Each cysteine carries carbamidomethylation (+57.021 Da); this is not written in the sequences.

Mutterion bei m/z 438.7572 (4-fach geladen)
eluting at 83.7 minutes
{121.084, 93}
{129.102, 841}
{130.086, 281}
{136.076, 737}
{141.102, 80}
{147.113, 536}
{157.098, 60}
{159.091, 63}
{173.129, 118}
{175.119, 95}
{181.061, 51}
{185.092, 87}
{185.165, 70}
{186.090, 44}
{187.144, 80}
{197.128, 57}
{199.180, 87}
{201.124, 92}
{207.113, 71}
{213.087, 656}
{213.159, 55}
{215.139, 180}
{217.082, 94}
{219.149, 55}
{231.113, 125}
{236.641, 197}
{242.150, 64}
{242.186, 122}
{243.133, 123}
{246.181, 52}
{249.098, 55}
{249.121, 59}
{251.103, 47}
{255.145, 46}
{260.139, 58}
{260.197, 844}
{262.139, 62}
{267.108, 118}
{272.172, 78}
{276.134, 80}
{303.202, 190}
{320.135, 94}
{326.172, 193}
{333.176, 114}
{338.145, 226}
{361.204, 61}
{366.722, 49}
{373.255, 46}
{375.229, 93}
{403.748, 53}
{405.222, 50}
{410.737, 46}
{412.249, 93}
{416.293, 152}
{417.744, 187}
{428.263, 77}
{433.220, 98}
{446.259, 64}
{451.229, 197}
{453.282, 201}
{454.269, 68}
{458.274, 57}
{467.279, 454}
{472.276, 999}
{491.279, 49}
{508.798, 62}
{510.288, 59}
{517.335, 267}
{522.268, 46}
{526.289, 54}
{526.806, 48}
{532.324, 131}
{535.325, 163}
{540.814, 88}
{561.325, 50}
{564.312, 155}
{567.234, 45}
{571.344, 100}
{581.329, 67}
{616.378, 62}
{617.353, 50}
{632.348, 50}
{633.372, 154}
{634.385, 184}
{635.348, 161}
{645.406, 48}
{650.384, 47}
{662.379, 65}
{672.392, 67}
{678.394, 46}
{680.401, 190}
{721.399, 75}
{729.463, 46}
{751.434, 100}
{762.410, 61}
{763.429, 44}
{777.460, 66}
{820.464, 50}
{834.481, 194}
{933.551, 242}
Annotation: 147.113 is y1 | 260.197 is y2 | 472.276 is y4 | 236.641 is y4(2+) | 571.344 is y5 | 672.392 is y6 | 242.186 is b2 | 678.394 is b6 | 777.460 is b7 | 834.481 is b8 | 417.744 is b8(2+) | 933.551 is b9 | 467.279 is b9(2+) | 540.814 is b10(2+) | 129.102 is y1-H2O | 130.086 is y1-NH3 | 454.269 is y4-H2O | 141.102 is b3-H2O(2+) | 458.274 is b9-H2O(2+) | 326.172 is int(PDI)
Peptide: IKGHEIVGVFTVPDIK (high)
Formula: C82H134N20O22 | Calculated mass: 1750.9982 Da | Matched intensity: 41% | Bonds covered: 10 of 15 | Species: Nematostella vectensis | Measured neutral mass: 1751.000 Da | Stretches of unproven order: I1-K2, G3-I6, P13-D14

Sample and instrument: The sample was taken from Nematostella vectensis. Protease: trypsin. Instrument and fragmentation method: Q Exactive, HCD.